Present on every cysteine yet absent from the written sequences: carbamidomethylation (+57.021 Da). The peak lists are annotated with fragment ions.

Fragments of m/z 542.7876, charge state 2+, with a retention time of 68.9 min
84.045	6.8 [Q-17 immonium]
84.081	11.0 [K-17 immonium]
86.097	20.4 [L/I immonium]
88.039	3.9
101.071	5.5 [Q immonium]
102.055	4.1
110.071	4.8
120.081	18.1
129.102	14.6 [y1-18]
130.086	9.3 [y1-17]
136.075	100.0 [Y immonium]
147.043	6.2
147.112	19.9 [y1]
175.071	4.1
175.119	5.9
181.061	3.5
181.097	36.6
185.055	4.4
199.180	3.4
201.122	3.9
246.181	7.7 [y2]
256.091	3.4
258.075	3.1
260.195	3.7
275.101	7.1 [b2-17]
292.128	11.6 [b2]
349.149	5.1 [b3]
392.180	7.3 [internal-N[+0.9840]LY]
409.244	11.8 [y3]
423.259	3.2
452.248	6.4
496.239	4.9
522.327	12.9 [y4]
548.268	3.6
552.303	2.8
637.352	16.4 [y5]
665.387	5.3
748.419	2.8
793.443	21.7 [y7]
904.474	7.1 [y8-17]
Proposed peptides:
1) YQGVN[+0.9840]LYVK, 99%
Elemental formula: C51H77N11O15; Calculated monoisotopic mass: 1083.5601 Da; Error: +0.5 ppm; Cleavages seen: 7 of 8; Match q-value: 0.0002; Neutral mass: 1083.561 Da; Order taken from the database: Y1-Q2

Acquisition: Origin (species): Mus musculus. Recorded for this sample: strain: Pkd1 flox/flox; Pax8rtTA; TetOCre; material: primary kidney cell culture; extract: anti-Anks3 immunoprecipitate, 75 kDa gel band. Protein cleavage by trypsin. Source instrument: Q Exactive Plus.